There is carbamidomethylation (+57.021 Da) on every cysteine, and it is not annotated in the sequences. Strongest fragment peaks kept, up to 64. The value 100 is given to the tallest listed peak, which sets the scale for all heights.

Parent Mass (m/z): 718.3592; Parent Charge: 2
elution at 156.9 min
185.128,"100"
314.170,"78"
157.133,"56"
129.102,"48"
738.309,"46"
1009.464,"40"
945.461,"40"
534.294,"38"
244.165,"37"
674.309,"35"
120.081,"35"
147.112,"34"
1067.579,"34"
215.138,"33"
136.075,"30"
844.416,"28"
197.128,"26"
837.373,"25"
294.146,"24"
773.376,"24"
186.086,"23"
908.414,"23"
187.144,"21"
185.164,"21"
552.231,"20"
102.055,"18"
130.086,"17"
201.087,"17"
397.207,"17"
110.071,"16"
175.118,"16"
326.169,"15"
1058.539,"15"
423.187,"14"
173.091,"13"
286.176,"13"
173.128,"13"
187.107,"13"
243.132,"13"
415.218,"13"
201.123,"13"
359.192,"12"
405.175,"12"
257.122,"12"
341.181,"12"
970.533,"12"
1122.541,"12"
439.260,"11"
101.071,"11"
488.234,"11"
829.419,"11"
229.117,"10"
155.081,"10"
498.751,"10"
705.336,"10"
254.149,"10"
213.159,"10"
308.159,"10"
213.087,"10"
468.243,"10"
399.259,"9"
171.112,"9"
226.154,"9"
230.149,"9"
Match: LAEITAVWEEM[+15.9949]K, high, 99%
Elemental formula: C64H102N14O21S; Mass error: -1.8 ppm; Intensity explained: 54%; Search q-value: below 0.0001; From protein: Spectrin beta chain (sptbn1, A0AB13A3L2); Residues: 958-969; Residues whose order the peaks leave open: L1-A2
Assignments: 147.112 = y1, 294.146 = y2, 423.187 = y3, 552.231 = y4, 738.309 = y5, 837.373 = y6, 908.414 = y7, 1009.464 = y8, 1122.541 = y9, 185.128 = b2, 314.170 = b3, 129.102 = y1-H2O, 130.086 = y1-NH3, 230.149 = y2-CH4SO, 359.192 = y3-CH4SO, 405.175 = y3-H2O, 488.234 = y4-CH4SO, 674.309 = y5-CH4SO, 773.376 = y6-CH4SO, 844.416 = y7-CH4SO, 945.461 = y8-CH4SO, 157.133 = a2, 286.176 = a3, 415.218 = internal-AEIT, 102.055 = immonium E

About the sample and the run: The sample was prepared from Danio rerio. Proteomics of whole brain homogenates from zebrafish larvae carrying the gabra1 sa43718 nonsense allele compared with wildtype siblings. Pools of nine brains per genotype with two biological replicates were analysed to find proteins with abnormal expression after loss of gabra1 function. Enzymatic digestion was performed using trypsin. Acquisition instrument: Q Exactive.